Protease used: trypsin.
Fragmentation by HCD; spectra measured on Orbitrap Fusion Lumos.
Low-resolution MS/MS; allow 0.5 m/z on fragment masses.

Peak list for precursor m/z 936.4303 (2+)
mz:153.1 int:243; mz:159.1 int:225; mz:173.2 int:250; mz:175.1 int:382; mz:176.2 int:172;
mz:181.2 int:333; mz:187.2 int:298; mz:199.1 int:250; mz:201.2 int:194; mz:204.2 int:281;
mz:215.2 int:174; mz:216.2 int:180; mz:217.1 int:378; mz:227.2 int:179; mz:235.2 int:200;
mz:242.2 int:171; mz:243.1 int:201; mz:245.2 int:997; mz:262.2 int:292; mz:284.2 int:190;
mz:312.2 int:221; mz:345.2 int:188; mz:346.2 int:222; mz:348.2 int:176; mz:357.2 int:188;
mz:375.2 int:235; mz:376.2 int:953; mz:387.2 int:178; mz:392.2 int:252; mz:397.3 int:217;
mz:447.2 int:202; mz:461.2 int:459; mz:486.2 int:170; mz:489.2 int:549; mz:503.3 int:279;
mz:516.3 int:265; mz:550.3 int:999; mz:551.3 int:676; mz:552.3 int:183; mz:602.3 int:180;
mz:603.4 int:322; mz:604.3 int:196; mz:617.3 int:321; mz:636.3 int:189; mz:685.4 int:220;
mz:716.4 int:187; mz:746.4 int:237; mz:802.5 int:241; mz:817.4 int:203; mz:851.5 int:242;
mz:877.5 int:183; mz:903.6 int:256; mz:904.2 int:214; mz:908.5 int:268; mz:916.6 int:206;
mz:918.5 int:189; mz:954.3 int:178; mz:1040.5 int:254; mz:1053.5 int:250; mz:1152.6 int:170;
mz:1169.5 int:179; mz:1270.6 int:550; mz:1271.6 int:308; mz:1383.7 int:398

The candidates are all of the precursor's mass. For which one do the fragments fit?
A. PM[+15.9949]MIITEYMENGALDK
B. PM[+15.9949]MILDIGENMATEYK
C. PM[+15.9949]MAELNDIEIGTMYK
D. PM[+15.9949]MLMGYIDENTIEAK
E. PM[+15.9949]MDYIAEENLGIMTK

The answer is A, PM[+15.9949]MIITEYMENGALDK.

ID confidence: highly likely
Lower-ranked matches: PMM[+15.9949]IITEYMENGALDK (less likely)
Annotation (best match):
- a2, 217.1
- b2, 245.2
- y2, 262.2
- a3, 348.2
- y3-H2O, 357.2
- y3, 375.2
- b3, 376.2
- y5-NH3, 486.2
- b4, 489.2
- y5, 503.3
- b5, 602.3
- y6, 617.3
- b6-H2O, 685.4
- y7, 746.4
- y8, 877.5
- y9, 1040.5
- y10, 1169.5
- y11, 1270.6
- y11 M+1, 1271.6
- y12, 1383.7